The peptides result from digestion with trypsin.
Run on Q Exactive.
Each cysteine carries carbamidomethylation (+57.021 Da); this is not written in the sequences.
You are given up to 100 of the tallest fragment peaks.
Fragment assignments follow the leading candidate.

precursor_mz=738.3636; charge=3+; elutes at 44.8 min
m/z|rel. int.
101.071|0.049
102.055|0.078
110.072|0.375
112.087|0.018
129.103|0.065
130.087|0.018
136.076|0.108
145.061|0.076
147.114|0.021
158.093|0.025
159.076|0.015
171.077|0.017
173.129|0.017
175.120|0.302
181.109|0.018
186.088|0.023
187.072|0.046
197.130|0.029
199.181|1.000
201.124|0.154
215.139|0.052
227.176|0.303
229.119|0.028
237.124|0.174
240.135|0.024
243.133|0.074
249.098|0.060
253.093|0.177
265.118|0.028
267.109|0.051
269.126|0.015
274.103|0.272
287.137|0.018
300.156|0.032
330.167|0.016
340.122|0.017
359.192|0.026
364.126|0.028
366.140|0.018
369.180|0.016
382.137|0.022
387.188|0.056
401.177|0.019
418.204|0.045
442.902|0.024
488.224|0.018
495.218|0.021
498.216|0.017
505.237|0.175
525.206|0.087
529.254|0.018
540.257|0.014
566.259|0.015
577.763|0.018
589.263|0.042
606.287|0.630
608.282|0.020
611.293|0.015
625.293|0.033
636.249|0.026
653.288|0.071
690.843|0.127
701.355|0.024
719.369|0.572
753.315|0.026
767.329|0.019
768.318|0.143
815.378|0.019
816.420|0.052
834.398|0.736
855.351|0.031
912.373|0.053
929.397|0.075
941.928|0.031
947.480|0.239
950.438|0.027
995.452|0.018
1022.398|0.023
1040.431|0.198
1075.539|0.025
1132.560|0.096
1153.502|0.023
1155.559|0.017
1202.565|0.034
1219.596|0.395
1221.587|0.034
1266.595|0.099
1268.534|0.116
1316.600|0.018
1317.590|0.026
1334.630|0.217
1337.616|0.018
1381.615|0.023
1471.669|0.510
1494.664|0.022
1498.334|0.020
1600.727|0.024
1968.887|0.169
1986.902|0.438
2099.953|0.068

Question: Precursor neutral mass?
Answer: With 1.00728 as the proton mass, (m/z − 1.00728) × 3 = 2212.069 Da.

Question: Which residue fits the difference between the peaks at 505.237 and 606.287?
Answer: gap=101.050; residue=threonine (T); residue mass=101.048

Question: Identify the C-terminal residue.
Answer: R (arginine).

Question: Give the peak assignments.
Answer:
175.120	y1
418.204	y3
505.237	y4
606.287	y5
719.369	y6
834.398	y7
947.480	y8
1075.539	y9
1132.560	y10
1219.596	y11
1334.630	y12
1471.669	y13
1600.727	y14
950.438	y17^2
1986.902	y18
227.176	b2
1266.595	b12
158.093	y1-NH3
287.137	y2-NH3
401.177	y3-NH3
589.263	y5-NH3
701.355	y6-H2O
1202.565	y11-NH3
1316.600	y12-H2O
1317.590	y12-NH3
941.928	y17-NH3^2
1968.887	y18-H2O
625.293	b12-NH3^2
199.181	a2
145.061	internal SG
159.076	internal GE-CO
173.129	internal LS-CO
186.088	internal GQ
187.072	internal GE
197.130	internal IT-H2O
201.124	internal LS
215.139	internal IT
229.119	internal ID
243.133	internal EL
249.098	internal EH-H2O
253.093	internal HD
267.109	internal EH
274.103	internal SGE
300.156	internal GEL
330.167	internal DIT
364.126	internal EHD-H2O
382.137	internal EHD
387.188	internal LSGE
495.218	internal LEHD
101.071	imm(Q)
102.055	imm(E)
110.072	imm(H)
112.087	imm(R-NH3)

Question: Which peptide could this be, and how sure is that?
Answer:
1. ILSGELEHDSGQIDITSNER | confident